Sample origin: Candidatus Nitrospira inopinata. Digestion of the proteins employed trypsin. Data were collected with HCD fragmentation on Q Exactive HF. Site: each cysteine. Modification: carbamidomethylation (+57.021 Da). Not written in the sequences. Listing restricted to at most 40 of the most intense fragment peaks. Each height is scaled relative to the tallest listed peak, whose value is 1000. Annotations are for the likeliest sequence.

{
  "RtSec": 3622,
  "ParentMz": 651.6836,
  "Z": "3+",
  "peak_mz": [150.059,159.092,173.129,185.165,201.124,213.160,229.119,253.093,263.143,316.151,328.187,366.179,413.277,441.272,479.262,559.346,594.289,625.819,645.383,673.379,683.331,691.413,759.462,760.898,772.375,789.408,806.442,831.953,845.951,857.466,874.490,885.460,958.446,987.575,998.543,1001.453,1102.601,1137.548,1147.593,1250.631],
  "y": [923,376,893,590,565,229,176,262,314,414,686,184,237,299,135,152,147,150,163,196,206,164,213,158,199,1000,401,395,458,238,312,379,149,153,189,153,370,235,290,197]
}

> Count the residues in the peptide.
The peptide is 17 residues long.

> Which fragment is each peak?
150.059 y1, 185.165 a2, 201.124 internal DI-CO, 213.160 b2, 229.119 internal DI, 253.093 internal HD, 263.143 y2, 328.187 b3, 366.179 internal LHD, 413.277 a4, 441.272 b4, 479.262 internal DILH, 691.413 b6, 760.898 b13 2+, 789.408 b14 2+, 806.442 b7, 845.951 b15 2+, 1147.593 y10

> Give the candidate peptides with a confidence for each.
LVDILHDPDQRFAGLLM
Probability: 99%
Not ruled out: none close